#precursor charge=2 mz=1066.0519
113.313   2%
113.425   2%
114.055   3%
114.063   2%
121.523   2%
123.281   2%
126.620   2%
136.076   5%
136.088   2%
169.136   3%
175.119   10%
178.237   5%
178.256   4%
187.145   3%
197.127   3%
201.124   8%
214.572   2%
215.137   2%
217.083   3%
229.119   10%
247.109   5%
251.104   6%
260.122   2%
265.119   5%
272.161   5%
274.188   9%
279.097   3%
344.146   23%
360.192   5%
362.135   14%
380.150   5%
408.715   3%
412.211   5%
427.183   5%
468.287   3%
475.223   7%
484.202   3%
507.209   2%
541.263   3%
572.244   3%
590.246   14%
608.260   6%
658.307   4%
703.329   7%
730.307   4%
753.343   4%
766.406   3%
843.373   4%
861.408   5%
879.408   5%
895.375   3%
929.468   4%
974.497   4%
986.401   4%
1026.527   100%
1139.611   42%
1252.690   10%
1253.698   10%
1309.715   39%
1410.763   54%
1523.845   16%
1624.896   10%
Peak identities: y1 = 175.119, y2 = 274.188, y6 = 766.406, y7 = 929.468, y8 = 1026.527, y9 = 1139.611, y10 = 1252.690, y11 = 1309.715, y12 = 1410.763, y13 = 1523.845, y14 = 1624.896, b2 = 229.119, b3 = 344.146, b4 = 507.209, b5 = 608.260, b8 = 879.408, b5-H2O = 590.246, b6-H2O = 703.329, b8-H2O = 861.408, a2 = 201.124, int(TI-CO) = 187.145, int(TI-H2O) = 197.127, int(TI) = 215.137, int(YT-H2O) = 247.109, int(YS) = 251.104, int(YT) = 265.119, int(ITG) = 272.161, int(DY) = 279.097, int(PYSLYE) = 753.343, Imm-Y = 136.076, y10+i = 1253.698
Candidate: DLDYTITGLLPYSLYEVR (99%)
Modifications: none | Chemical formula: C99H151N21O31 | Calculated monoisotopic mass: 2130.0885 Da | Precursor error: +0.4 ppm | Cleavages seen: 13 of 17 | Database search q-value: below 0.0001 | Protein match: Fibronectin type-III domain-containing protein (let-805, Q9UB28) | Location: 1975-1992 | Taxon: Caenorhabditis elegans | Measured neutral mass: 2130.089 Da

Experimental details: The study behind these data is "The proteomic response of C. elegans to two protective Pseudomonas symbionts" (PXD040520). The sample comes from Caenorhabditis elegans. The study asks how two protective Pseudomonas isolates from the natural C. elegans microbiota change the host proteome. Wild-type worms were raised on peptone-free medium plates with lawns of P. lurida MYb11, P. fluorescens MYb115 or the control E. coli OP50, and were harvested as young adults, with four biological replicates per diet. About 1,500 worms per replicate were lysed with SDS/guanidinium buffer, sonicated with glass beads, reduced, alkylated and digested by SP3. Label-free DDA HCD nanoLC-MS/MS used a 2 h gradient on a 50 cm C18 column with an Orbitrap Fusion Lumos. The sample was digested using trypsin. The spectra come from Orbitrap Fusion Lumos, and fragmentation was by HCD.